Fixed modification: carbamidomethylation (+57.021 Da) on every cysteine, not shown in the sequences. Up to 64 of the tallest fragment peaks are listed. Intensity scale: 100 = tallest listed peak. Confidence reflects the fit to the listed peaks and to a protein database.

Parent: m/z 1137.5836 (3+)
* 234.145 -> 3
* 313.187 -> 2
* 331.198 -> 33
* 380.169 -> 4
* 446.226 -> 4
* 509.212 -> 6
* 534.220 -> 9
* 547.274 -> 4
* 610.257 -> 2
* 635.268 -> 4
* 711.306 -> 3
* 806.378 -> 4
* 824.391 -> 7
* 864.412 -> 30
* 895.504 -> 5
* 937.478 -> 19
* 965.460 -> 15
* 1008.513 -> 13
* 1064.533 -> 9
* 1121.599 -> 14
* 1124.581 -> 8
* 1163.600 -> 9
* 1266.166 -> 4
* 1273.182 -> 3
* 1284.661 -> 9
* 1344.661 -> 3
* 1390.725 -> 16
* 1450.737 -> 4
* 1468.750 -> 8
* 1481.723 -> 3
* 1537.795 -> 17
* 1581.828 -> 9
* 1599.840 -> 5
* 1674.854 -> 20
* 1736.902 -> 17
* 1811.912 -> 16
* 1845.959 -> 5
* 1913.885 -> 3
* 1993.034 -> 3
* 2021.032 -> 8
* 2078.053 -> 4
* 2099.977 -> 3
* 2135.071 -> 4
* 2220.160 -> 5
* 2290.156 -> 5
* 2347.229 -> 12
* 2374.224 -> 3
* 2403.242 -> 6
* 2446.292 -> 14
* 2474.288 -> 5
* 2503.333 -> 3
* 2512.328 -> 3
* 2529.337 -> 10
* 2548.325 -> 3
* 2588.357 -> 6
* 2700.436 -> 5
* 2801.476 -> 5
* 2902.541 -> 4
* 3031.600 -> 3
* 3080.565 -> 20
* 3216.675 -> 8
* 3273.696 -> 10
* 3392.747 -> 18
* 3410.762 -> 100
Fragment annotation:
y2: 234.145
y3: 331.198
y4: 446.226
y5: 547.274
y8: 864.412
y9: 965.460
y10: 1064.533
y11: 1163.600
y14: 1390.725
y15: 1537.795
y16: 1674.854
y17: 1811.912
y21: 2290.156
y22: 2403.242
y23: 2474.288
y25: 2700.436
y26: 2801.476
y27: 2902.541
y28: 3031.600
y30: 3216.675
y31: 3273.696
b4: 380.169
b5: 509.212
b6: 610.257
b7: 711.306
b8: 824.391
b9: 937.478
b10: 1008.513
b11: 1121.599
b12: 1284.661
b15: 1599.840
b16: 1736.902
b18: 2021.032
b19: 2078.053
b20: 2135.071
b21^2: 1124.581
b22: 2347.229
b23: 2446.292
b29: 3080.565
y3-18: 313.187
b8-18: 806.378
b14-18: 1468.750
b15-18: 1581.828
b24-18: 2529.337
a18: 1993.034
p: 3410.762
int. PGYTD: 534.220
Rank 1: HGGQETTLLALYTTIHHFGGIVVTPGYTDPSK, 99%
Modified residues: none
Share of listed intensity explained: 88%
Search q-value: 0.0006
Source protein: NAD(P)H dehydrogenase (Quinone) (SRIMR7_17385, A0ABY3Z0U8)
Protein's organism: Streptomyces rimosus
Residues the ladder does not order: G3-Q4, T13-I15, P25-Y27, S31-K32

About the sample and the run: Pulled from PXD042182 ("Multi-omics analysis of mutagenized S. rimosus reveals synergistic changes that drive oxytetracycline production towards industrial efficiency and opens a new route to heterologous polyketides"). Species sampled: Streptomyces rimosus subsp. rimosus. Protease: trypsin. The instrument was Q Exactive HF. Processing: isotope clusters collapsed and converted to charge 1; other peaks left as measured.